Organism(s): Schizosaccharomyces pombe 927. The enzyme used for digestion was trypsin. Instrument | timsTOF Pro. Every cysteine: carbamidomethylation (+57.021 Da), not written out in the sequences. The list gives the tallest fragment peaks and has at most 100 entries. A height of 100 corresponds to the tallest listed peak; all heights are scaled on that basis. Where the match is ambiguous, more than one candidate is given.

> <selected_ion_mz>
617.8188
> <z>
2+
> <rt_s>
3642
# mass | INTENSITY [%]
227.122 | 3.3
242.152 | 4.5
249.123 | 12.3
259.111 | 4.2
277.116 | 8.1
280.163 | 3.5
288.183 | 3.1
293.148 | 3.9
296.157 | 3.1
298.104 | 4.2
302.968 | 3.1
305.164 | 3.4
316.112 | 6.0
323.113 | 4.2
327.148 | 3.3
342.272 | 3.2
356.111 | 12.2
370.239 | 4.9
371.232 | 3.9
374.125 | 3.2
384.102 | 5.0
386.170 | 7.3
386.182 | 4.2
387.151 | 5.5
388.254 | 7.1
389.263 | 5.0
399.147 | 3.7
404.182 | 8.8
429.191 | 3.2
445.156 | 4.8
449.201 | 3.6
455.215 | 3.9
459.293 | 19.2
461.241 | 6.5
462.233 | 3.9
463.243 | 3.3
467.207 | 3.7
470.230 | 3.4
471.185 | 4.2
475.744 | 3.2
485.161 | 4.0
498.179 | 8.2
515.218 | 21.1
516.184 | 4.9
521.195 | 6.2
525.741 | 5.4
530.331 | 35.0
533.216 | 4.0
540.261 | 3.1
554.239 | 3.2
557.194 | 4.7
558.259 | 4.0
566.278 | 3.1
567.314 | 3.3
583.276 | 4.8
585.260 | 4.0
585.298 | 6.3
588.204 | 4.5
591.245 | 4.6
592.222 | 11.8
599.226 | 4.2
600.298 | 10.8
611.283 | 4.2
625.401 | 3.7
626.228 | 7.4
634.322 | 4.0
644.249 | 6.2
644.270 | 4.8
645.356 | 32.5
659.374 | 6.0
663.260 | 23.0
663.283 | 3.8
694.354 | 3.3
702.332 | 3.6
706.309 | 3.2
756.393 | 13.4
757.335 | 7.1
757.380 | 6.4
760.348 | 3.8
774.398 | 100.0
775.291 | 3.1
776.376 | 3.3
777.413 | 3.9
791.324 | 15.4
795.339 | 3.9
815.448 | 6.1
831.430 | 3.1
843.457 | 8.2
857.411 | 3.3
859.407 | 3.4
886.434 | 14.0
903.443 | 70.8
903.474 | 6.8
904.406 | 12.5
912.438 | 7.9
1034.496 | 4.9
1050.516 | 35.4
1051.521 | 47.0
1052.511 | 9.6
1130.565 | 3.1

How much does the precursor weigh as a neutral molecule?
By the relation M = (m/z − 1.00728) × 2, M is 1233.623 Da.

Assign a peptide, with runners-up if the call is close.
AIFEEDAAQLK, 99%

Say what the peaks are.
298.104 -> EDA-H2O internal | 316.112 -> EDA internal | 371.232 -> y3-NH3 | 386.170 -> DAAQ internal | 387.151 -> EDAA internal | 388.254 -> y3 | 445.156 -> EEDA internal | 459.293 -> y4 | 461.241 -> b4 | 530.331 -> y5 | 645.356 -> y6 | 756.393 -> y7-H2O | 757.380 -> y7-NH3 | 774.398 -> y7 | 903.443 -> y8 | 1050.516 -> y9

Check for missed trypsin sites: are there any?
No missed sites.

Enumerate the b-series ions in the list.
b4.

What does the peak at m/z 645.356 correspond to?
The ion y6 accounts for m/z 645.356: the last 6 residues (DAAQLK), charge 1+.

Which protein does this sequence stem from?
DNA-directed RNA polymerase II subunit rpb4 (rpb4, O74825), residues 4 to 14.